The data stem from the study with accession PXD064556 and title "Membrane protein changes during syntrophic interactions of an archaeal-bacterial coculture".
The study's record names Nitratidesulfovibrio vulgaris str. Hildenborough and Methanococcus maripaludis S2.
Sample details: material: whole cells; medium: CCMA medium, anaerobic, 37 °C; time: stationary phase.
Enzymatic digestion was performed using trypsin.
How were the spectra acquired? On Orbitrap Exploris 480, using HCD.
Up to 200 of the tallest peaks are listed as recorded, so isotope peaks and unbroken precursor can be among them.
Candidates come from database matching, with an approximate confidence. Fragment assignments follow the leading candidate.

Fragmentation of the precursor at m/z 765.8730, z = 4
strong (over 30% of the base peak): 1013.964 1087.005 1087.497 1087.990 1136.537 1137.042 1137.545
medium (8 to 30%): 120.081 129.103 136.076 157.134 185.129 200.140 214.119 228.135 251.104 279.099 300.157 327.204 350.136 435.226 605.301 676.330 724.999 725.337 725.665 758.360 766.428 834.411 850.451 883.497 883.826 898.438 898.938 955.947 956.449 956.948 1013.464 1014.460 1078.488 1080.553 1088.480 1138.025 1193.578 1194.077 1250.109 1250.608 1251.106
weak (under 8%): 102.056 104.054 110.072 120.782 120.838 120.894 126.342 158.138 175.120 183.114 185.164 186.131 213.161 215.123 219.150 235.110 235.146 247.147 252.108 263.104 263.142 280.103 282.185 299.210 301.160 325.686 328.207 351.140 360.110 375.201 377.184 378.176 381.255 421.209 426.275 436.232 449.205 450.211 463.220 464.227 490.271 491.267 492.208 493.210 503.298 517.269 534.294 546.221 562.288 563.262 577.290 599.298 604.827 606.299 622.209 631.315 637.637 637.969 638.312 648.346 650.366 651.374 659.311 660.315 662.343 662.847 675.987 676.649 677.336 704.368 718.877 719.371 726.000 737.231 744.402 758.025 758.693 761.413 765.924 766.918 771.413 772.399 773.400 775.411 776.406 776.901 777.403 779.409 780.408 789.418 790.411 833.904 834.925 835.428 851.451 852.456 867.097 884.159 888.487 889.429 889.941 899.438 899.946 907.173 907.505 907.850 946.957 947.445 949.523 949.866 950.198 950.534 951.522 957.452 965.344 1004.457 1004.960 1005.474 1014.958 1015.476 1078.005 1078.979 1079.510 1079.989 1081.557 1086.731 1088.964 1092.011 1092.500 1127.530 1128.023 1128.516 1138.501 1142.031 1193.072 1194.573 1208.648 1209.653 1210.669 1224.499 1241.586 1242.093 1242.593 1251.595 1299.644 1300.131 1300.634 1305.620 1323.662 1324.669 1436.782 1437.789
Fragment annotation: y1+ 175.12 | y3+ 375.20 | y4+ 503.30 | y5+ 650.37 | y5++ 325.69 | y6+ 779.41 | y7+ 850.45 | y8+ 949.52 | y9+ 1080.55 | y10+ 1208.65 | y10++ 604.83 | y11+ 1323.66 | y11++ 662.34 | y12+ 1436.78 | y12++ 718.88 | y13++ 776.41 | y14++ 833.90 | y15++ 898.44 | y15+++ 599.30 | y16++ 955.95 | y16+++ 637.64 | y17++ 1013.46 | y17+++ 675.99 | y18++ 1087.01 | y18+++ 725.00 | y19++ 1136.54 | y19+++ 758.03 | y20++ 1193.07 | y21++ 1250.11 | y22++ 1299.64 | b2+ 185.13 | b3+ 300.16 | b4+ 463.22 | b5+ 562.29 | b6+ 676.33 | b7+ 789.42 | b8+ 888.49 | y15-H2O++ 889.43 | y16-H2O++ 946.96 | y16-NH3++ 947.45 | y17-H2O++ 1004.46 | y17-NH3++ 1004.96 | y18-H2O++ 1078.01 | y18-NH3++ 1078.49 | y19-H2O++ 1127.53 | y19-NH3++ 1128.02 | y21-NH3++ 1241.59 | b6-NH3+ 659.31 | b7-H2O+ 771.41 | b7-NH3+ 772.40 | a2+ 157.13 | a4+ 435.23 | a5+ 534.29 | int. KA 200.14 | int. LV 213.16 | int. VN 214.12 | int. VF-CO 219.15 | int. NL 228.14 | int. FD-CO 235.11 | int. YV-CO 235.15 | int. VF 247.15 | int. DY-CO 251.10 | int. FD 263.10 | int. YV 263.14 | int. DY 279.10 | int. VNL 327.20 | int. ADY 350.14 | int. YVN 377.18 | int. VNLV 426.28 | int. ADYV 449.21 | int. YVNL 490.27 | int. DYVN 492.21 | E immonium 102.06 | M immonium 104.05 | F immonium 120.08 | Y immonium 136.08 | a2+ isotope 158.14 | b2+ isotope 186.13 | int. VN isotope 215.12 | int. DY-CO isotope 252.11 | int. DY isotope 280.10 | b3+ isotope 301.16 | int. VNL isotope 328.21 | int. ADY isotope 351.14 | a4+ isotope 436.23 | int. ADYV isotope 450.21 | b4+ isotope 464.23 | int. DYVN isotope 493.21 | y16+++ isotope 637.97 | y5+ isotope 651.37 | b6-NH3+ isotope 660.32 | y11++ isotope 662.85 | b6+ isotope 677.34 | y18+++ isotope 725.34 | y19+++ isotope 758.36 | y19+++ 2nd isotope 758.69 | b7-NH3+ isotope 773.40 | y13++ isotope 776.90 | y13++ 2nd isotope 777.40 | y6+ isotope 780.41 | y14++ isotope 834.41 | y7+ isotope 851.45 | y7+ 2nd isotope 852.46 | y15++ isotope 898.94 | y15++ 2nd isotope 899.44 | y15++ 3rd isotope 899.95 | y8+ isotope 950.53 | y16++ isotope 956.45 | y16++ 2nd isotope 956.95 | y16++ 3rd isotope 957.45 | y17++ isotope 1013.96 | y17++ 2nd isotope 1014.46 | y17++ 3rd isotope 1014.96 | y9+ isotope 1081.56 | y19-NH3++ isotope 1128.52 | y19++ isotope 1137.04 | y19++ 2nd isotope 1137.55 | y20++ isotope 1193.58 | y20++ 2nd isotope 1194.08 | y20++ 3rd isotope 1194.57 | y10+ isotope 1209.65 | y21-NH3++ isotope 1242.09 | y21-NH3++ 2nd isotope 1242.59 | y21++ isotope 1250.61 | y21++ 2nd isotope 1251.11 | y11+ isotope 1324.67 | y12+ isotope 1437.79
Plausible peptides:
#1 IADYVNLVFDDEDDLDKMVAEFKAER, probability 99%
Molecular formula: C135H206N32O47S; Calculated mass: 3059.4434 Da; Bond coverage: 23 of 25; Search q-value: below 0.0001; From protein: S-layer protein (TIGR01564 family) (MMP0569, Q6LZQ5); Protein positions: 402-427; Organism: Methanococcus maripaludis; Neutral mass: 3059.463 Da